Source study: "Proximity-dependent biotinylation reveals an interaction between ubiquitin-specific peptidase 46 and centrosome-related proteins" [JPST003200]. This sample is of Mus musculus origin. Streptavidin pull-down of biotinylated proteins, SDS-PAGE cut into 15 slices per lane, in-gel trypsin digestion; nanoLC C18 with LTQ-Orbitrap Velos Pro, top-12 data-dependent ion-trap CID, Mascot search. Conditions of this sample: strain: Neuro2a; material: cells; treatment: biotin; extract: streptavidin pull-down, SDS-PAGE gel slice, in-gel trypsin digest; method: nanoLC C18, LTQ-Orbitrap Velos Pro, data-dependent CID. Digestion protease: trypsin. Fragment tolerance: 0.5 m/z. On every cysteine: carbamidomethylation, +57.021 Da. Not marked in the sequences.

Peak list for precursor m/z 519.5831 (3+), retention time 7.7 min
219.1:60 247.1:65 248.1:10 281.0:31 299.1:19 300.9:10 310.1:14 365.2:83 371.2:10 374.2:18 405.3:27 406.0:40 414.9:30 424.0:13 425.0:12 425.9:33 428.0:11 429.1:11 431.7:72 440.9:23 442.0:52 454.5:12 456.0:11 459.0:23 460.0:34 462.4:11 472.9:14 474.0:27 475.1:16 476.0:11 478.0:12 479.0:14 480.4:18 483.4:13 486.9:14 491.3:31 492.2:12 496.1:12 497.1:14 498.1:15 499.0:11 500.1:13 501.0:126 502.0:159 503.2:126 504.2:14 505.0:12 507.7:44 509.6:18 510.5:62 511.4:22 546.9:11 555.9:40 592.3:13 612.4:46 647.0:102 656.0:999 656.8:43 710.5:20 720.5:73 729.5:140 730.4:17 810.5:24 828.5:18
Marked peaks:
  219.1 a(2)
  247.1 b(2)
  365.2 y(6)^2
  414.9 b(7)^2
  491.3 y(8)^2
  555.9 y(9)^2
  612.4 y(10)^2
  647.0 y(11)-18^2
  656.0 y(11)^2
  729.5 y(12)^2
Plausible peptides:
  VFSLEHDPEEAQR (confident)
Mods: none | Elemental formula: C67H101N19O24 | Monoisotopic mass: 1555.7267 Da | Mass error: +0.5 ppm | Share of listed intensity explained: 51% | Backbone bonds with an ion: 6 of 12 | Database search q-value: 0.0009 | Order not fixed by the main ion series: H6-D7, P8-R13